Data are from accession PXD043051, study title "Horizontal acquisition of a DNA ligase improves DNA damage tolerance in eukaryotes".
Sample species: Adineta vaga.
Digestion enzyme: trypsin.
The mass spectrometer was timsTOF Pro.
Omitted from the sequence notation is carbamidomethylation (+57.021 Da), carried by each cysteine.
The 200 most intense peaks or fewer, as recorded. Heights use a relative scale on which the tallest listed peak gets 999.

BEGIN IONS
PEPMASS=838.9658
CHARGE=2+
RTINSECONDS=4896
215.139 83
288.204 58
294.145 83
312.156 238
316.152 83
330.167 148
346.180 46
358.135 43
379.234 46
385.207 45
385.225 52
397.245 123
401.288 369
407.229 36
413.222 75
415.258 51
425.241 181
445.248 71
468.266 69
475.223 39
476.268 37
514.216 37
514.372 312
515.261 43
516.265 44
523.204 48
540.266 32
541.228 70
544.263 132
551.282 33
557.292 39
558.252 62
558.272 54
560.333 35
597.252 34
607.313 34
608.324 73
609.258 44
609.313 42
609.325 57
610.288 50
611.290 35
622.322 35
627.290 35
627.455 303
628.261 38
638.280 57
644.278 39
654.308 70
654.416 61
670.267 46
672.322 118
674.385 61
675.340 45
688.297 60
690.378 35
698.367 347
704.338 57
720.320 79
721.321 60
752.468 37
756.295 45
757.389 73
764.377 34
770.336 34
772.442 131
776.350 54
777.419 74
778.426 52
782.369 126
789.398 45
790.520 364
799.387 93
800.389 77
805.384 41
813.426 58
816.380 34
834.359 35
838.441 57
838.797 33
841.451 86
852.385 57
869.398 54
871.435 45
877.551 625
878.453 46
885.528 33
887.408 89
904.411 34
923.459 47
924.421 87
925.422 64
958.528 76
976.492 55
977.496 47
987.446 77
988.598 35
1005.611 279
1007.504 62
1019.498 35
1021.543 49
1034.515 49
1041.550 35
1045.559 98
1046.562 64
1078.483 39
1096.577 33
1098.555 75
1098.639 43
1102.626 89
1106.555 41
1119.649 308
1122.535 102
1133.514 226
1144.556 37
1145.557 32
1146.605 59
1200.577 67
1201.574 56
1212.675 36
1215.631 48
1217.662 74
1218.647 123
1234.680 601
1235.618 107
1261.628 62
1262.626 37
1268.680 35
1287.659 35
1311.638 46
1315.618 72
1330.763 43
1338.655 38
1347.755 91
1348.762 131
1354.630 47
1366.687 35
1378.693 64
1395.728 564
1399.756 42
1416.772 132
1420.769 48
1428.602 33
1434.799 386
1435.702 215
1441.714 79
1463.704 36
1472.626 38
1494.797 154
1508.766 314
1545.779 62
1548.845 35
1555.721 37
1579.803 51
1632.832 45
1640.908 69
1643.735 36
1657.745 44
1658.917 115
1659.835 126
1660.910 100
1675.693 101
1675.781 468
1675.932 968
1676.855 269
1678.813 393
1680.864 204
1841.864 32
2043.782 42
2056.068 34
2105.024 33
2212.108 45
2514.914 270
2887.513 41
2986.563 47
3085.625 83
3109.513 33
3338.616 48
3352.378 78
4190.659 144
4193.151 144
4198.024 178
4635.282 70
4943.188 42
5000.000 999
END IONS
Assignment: EISIDNQSYLLLIR - confident, 99%
Modifications: none; Error: +1.5 ppm; Explained intensity: 28%; Cleavages seen: 11 of 13; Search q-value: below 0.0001; Precursor neutral mass: 1675.917 Da
Identified fragments: y7 877.551 | y10 1234.680 | y12 1434.799 | y3 401.288 | y6 790.520 | y4 514.372 | y9 1119.649 | y5 627.455 | y8 1005.611 | b3-H2O 312.156 | b4-H2O 425.241 | b3 330.167 | y11 iso1 1348.762 | b7-H2O 782.369 | b6 672.322 | y11 1347.755 | b8 887.408 | y9-NH3 1102.626 | internal SID 316.152 | a2 215.139 | y10-NH3 1217.662 | b6-H2O 654.308 | y11++ 674.385 | y2 288.204 | b8-H2O 869.398 | internal DNQ 358.135 | y9++ 560.333 | b5-H2O 540.266
Likely co-fragmented peptide: STNLDTSWGWLQLR, charge 2, m/z 838.93; its peaks: y6 772.442 | y7 958.528 | y8 1045.559 | y9 1146.605 | y10 1261.628